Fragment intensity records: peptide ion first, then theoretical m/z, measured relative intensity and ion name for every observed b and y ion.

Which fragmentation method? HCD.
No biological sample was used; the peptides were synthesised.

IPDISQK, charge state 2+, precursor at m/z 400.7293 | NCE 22
(344.1872,100) "y6(2+)";
(687.3672,51) "y6";
(590.3144,13) "y5";
(475.2875,4) "y4";
(211.1441,3) "b2";
(362.2034,2) "y3";
(147.1128,1) "y1";
(326.1711,1) "b3"

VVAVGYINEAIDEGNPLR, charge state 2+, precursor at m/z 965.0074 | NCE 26
(270.1812,100) "b3";
(1227.5964,99) "y11";
(800.3897,73) "y7";
(1560.7653,59) "y14";
(984.5109,58) "y9";
(1340.6804,56) "y12";
(385.2558,54) "y3";
(589.3344,43) "b6";
(913.4738,43) "y8";
(830.4205,38) "y15(2+)";
(865.9390,36) "y16(2+)";
(199.1441,34) "b2";
(556.3202,32) "y5";
(369.2496,30) "b4";
(702.4185,29) "b7";
(1113.5535,28) "y10";
(685.3628,26) "y6";
(1503.7438,21) "y13";
(426.2711,19) "b5";
(945.5040,16) "b9";
(1016.5411,13) "b10";
(175.1190,12) "y1";
(499.2987,11) "y4";
(1129.6252,9) "b11";
(780.8863,8) "y14(2+)";
(816.4614,8) "b8";
(1659.8336,6) "y15";
(752.3755,4) "y13(2+)";
(915.4733,4) "y17(2+)";
(1544.7592,4) "b15";
(1730.8708,4) "y16";
(1244.6521,3) "b12";
(1373.6947,3) "b13";
(288.2030,2) "y2";
(670.8439,2) "y12(2+)";
(614.3018,1) "y11(2+)";
(1430.7162,1) "b14"

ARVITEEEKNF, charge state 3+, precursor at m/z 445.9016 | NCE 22
(440.2980,100) "b4";
(666.3093,79) "y5";
(541.3456,66) "b5";
(670.3882,62) "b6";
(537.2667,57) "y4";
(585.8093,50) "b10(2+)";
(271.1765,35) "b5(2+)";
(795.3519,29) "y6";
(166.0863,28) "y1";
(408.2242,21) "y3";
(327.2139,17) "b3";
(799.4308,10) "b7";
(448.7034,9) "y7(2+)";
(528.7878,9) "b9(2+)";
(896.3996,9) "y7";
(928.4734,9) "b8";
(335.6978,8) "b6(2+)";
(333.6583,7) "y5(2+)";
(280.1292,6) "y2";
(400.2191,6) "b7(2+)";
(1056.5684,6) "b9";
(228.1455,5) "b2";
(398.1796,5) "y6(2+)";
(554.7797,3) "y9(2+)";
(220.6526,2) "b4(2+)";
(269.1370,2) "y4(2+)"

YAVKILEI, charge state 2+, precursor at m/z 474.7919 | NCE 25
(714.4760,100) "y6";
(132.1019,87) "y1";
(817.4818,85) "b7";
(235.1077,82) "b2";
(785.5131,47) "y7";
(688.4392,45) "b6";
(615.4076,29) "y5";
(575.3552,24) "b5";
(409.2445,17) "b7(2+)";
(261.1445,11) "y2";
(462.2711,9) "b4";
(334.1761,8) "b3";
(374.2286,4) "y3";
(487.3126,4) "y4";
(344.7232,3) "b6(2+)"

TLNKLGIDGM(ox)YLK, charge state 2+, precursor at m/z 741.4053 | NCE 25
(912.4495,100) "y8";
(634.3394,75) "y11(2+)";
(1025.5336,62) "y9";
(570.3610,50) "b5";
(215.1390,25) "b2";
(457.2769,25) "b4";
(577.3179,25) "y10(2+)";
(627.3171,25) "y5";
(742.3440,25) "y6";
(855.4935,12) "b8";
(1153.6285,12) "y10";
(1267.6715,12) "y11"

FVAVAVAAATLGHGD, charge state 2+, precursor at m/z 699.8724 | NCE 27
(318.1812,100) "b3";
(982.4952,92) "y11";
(812.3897,83) "y9";
(911.4581,75) "y10";
(1152.6007,67) "y13";
(247.1441,49) "b2";
(488.2867,46) "b5";
(670.3155,41) "y7";
(741.3526,32) "y8";
(134.0448,30) "y1";
(417.2496,28) "b4";
(1081.5636,23) "y12";
(385.1466,21) "y4";
(599.2784,20) "y6";
(498.2307,15) "y5"

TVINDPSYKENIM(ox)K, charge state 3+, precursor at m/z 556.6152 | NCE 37
(563.2841,100) "y9(2+)";
(201.1234,95) "b2";
(294.1482,38) "y2";
(1125.5609,32) "y9";
(147.1128,23) "y1";
(650.3178,19) "y5";
(778.4128,17) "y6";
(1028.5081,17) "y8";
(521.2752,13) "y4";
(677.8190,13) "y11(2+)";
(941.4761,13) "y7";
(620.7975,11) "y10(2+)";
(514.7577,10) "y8(2+)";
(734.3610,10) "y12(2+)";
(407.2323,6) "y3";
(471.2417,6) "y7(2+)";
(1240.5878,5) "y10";
(314.2074,3) "b3";
(543.2773,3) "b5";
(389.7100,1) "y6(2+)";
(631.3066,1) "b11(2+)"

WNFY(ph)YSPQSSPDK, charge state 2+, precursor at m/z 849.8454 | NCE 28
(758.3679,100) "y7";
(1008.4633,98) "y9";
(845.4000,80) "y8";
(1398.5613,76) "y11";
(1251.4929,75) "y10";
(301.1295,63) "b2";
(699.7843,53) "y11(2+)";
(359.1925,46) "y3";
(533.2566,26) "y5";
(446.2245,22) "y4";
(1512.6042,17) "y12";
(691.2276,15) "b4";
(448.1979,13) "b3";
(147.1128,7) "y1";
(756.8058,4) "y12(2+)";
(941.3229,4) "b6";
(661.3151,3) "y6";
(854.2909,3) "b5"

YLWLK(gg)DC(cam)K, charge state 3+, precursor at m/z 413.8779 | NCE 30
(307.1435,100) "y2";
(664.3083,64) "y4";
(777.3923,55) "y5";
(422.1704,54) "y3";
(277.1547,31) "b2";
(147.1128,23) "y1";
(482.2395,11) "y6(2+)";
(389.1998,8) "y5(2+)";
(463.2340,8) "b3";
(963.4717,8) "y6";
(576.3181,3) "b4";
(538.7815,2) "y7(2+)"

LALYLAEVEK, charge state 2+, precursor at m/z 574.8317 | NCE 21
(185.1284,100) "b2";
(482.7711,67) "y8(2+)";
(851.4509,55) "y7";
(298.2125,53) "b3";
(964.5350,53) "y8";
(688.3876,50) "y6";
(461.2758,25) "b4";
(574.3599,12) "b5";
(1035.5721,12) "y9";
(504.2664,11) "y4";
(147.1128,6) "y1";
(375.2238,5) "y3";
(276.1554,4) "y2";
(645.3970,4) "b6";
(518.2897,3) "y9(2+)";
(426.2291,2) "y7(2+)";
(1002.5506,2) "b9";
(774.4396,1) "b7";
(873.5081,1) "b8"

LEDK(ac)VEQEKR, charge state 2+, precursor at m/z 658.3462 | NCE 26
(537.2829,100) "y8(2+)";
(689.3577,81) "y5";
(1073.5586,56) "y8";
(788.4261,55) "y6";
(601.8042,48) "y9(2+)";
(303.2139,36) "y2";
(479.7694,36) "y7(2+)";
(528.2664,29) "b4";
(560.3151,28) "y4";
(243.1339,25) "b2";
(175.1190,20) "y1";
(627.3348,18) "b5";
(958.5316,15) "y7";
(432.2565,12) "y3";
(358.1609,10) "b3";
(1013.4786,10) "b8";
(756.3774,7) "b6";
(1202.6012,5) "y9";
(884.4360,4) "b7";
(1141.5735,3) "b9"

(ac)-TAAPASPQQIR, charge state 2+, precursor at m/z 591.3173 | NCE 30
(896.4948,100) "y8";
(448.7511,39) "y8(2+)";
(641.3729,21) "y5";
(728.4050,19) "y6";
(215.1026,18) "b2";
(286.1397,18) "b3";
(799.4421,13) "y7";
(175.1190,7) "y1";
(364.7061,3) "y6(2+)";
(484.2696,3) "y9(2+)";
(321.1901,2) "y5(2+)";
(383.1925,2) "b4";
(416.2616,2) "y3";
(967.5320,2) "y9";
(288.2030,1) "y2";
(541.2617,1) "b6";
(544.3202,1) "y4"

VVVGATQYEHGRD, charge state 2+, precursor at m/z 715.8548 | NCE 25
(616.7864,100) "y11(2+)";
(199.1441,31) "b2";
(1133.4971,29) "y10";
(567.2521,28) "y10(2+)";
(1232.5654,20) "y11";
(1005.4385,19) "y8";
(666.3206,14) "y12(2+)";
(776.3322,14) "y6";
(484.2263,12) "y4";
(347.1674,11) "y3";
(904.3907,10) "y7";
(613.2689,9) "y5";
(649.3360,9) "b12(2+)";
(1076.4756,9) "y9";
(1084.5422,8) "b10";
(426.2711,6) "b5";
(538.7414,6) "y9(2+)";
(298.2125,5) "b3";
(355.2340,5) "b4";
(503.2229,5) "y8(2+)";
(655.3774,4) "b7";
(818.4407,3) "b8";
(947.4833,3) "b9"